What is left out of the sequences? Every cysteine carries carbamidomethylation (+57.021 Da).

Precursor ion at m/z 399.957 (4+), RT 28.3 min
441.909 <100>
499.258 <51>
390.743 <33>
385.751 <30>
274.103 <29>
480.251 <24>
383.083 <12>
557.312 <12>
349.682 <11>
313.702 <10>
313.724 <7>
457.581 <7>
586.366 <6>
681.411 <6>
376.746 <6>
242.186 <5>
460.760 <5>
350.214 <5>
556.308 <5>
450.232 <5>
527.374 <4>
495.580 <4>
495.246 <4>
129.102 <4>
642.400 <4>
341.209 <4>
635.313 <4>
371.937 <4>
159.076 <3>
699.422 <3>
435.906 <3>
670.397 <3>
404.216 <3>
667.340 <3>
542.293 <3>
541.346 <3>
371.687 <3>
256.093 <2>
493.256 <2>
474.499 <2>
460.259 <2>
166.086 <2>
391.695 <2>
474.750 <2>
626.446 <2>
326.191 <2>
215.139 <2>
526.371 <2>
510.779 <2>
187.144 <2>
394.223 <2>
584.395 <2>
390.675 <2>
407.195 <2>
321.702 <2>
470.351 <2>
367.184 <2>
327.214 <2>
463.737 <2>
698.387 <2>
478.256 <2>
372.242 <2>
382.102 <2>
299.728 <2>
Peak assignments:
- 349.682: y6²⁺
- 407.195: y7²⁺
- 463.737: y8²⁺
- 441.909: y11³⁺
- 480.251: y12³⁺
- 499.258: y13³⁺
- 159.076: b2
- 274.103: b3
- 450.232: b8²⁺
- 256.093: b3-H2O
- 667.340: b12-NH3²⁺
Assignment: TGDQRLLDASHRDL (prob. 0.90)
Elemental formula: C65H109N23O24
Matched intensity: 48%
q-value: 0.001
Measured neutral mass: 1595.799 Da
Residues whose order the peaks leave open: Q4-L6, A9-L14

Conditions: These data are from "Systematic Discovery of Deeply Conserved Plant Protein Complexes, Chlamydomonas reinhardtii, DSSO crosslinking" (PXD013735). Taxonomy: Chlamydomonas reinhardtii. Experimental condition: run type: fraction series; strain: UTEX 90; material: whole-cell native extract; treatment: DSSO crosslinking (0.5 mM, 1 hour); extract: size exclusion chromatography fraction of native extract; fraction: SEC fraction 14. Cleavage enzyme: chymotrypsin. Instrument = Orbitrap Fusion Lumos; fragmentation = CID.